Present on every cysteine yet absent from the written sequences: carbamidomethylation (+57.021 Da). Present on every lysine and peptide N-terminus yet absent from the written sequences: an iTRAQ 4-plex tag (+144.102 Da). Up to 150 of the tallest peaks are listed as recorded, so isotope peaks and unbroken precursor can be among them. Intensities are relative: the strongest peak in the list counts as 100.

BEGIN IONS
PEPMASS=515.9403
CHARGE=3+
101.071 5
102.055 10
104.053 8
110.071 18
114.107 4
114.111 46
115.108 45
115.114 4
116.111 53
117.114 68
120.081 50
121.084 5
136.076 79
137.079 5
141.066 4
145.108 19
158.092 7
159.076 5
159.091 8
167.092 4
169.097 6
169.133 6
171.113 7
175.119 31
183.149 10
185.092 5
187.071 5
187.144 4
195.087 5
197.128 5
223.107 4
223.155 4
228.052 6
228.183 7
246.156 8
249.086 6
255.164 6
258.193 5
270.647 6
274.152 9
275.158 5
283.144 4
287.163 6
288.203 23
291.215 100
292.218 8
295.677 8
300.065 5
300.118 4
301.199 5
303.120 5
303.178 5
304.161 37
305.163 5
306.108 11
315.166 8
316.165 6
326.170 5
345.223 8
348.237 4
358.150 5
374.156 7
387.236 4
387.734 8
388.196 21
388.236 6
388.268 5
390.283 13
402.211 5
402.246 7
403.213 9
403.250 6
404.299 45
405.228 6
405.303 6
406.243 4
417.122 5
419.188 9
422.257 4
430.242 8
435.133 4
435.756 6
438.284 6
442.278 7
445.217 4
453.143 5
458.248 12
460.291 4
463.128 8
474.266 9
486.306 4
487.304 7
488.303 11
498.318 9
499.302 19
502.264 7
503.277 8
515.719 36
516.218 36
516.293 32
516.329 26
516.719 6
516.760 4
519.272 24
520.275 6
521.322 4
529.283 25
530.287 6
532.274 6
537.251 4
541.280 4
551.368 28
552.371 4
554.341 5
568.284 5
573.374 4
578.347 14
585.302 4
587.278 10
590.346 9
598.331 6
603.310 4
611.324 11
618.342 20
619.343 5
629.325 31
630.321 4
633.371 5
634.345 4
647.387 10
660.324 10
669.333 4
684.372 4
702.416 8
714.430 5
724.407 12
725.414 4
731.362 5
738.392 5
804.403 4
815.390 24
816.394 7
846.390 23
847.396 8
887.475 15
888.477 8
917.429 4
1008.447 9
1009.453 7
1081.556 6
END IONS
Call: IM(+15.99)NVIGEPIDER - 99%
Backbone bonds with an ion: 10 of 11
Organism: Mus musculus
Measured neutral mass: 1544.799 Da
Stretches of unproven order: G6-E7
Peak annotations: 117.114 = reporter; 116.111 = reporter; 114.111 = reporter; 115.108 = reporter; 304.161 = y2; 175.119 = y1; 629.325 = y5; 519.272 = b3; 815.390 = y7; 618.342 = b4; 145.108 = tag ion; 102.055 = immonium E; 419.188 = y3; 590.346 = a4; 315.166 = y5++; 104.053 = immonium M; 816.394 = y7 M+1; 158.092 = y1-NH3; 405.228 = b2; 532.274 = y4; 520.275 = b3 M+1; 258.193 = b1; 554.341 = b4-CH4SO; 619.343 = b4 M+1; 305.163 = y2 M+1; 115.114 = reporter; 114.107 = reporter

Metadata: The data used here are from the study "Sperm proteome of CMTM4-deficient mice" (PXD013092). organism=Mus musculus. Recorded for this sample: material: sperm; itraq mix: Cmtm4 knockout and wild type. Proteins were proteolysed with trypsin. For these measurements the instrument was Q Exactive.